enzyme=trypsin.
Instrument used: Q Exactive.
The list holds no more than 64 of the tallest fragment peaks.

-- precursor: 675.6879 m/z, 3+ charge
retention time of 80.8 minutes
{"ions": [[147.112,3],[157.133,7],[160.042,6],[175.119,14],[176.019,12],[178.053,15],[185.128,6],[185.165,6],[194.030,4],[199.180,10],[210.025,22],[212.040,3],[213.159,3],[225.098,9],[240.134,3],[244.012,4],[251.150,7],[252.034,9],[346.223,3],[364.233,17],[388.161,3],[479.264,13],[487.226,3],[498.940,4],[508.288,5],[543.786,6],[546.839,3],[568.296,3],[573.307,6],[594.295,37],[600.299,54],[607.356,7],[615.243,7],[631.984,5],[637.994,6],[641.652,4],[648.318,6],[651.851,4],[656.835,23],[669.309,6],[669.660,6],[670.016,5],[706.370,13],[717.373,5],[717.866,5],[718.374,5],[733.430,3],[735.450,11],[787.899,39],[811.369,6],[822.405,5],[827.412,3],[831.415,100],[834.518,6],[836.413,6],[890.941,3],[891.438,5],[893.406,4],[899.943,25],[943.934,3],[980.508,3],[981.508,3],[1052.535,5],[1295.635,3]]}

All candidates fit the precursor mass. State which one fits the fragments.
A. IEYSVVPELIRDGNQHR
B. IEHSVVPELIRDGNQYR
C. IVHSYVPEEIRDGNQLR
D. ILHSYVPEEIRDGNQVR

Option D.

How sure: near certain
Explained peaks: 831.42 y14 2+, 600.30 y15 3+, 787.90 y13 2+, 899.94 y15 2+, 656.84 y11 2+, 364.23 b3, 175.12 y1, 706.37 y12 2+, 479.26 y8 2+, 199.18 a2, 225.10 int(HS), 251.15 int(LH), 573.31 y5, 637.99 y16 3+, 648.32 y11-NH3 2+, 543.79 y9 2+, 670.02 parent-NH3 3+, 822.41 y14-H2O 2+, 891.44 y15-NH3 2+, 718.37 b12-H2O 2+ 13C, 717.87 b12-H2O 2+, 487.23 int(HSYV), 388.16 int(HSY), 1295.64 y11-NH3, 346.22 b3-H2O, 890.94 y15-H2O 2+, 827.41 y7-NH3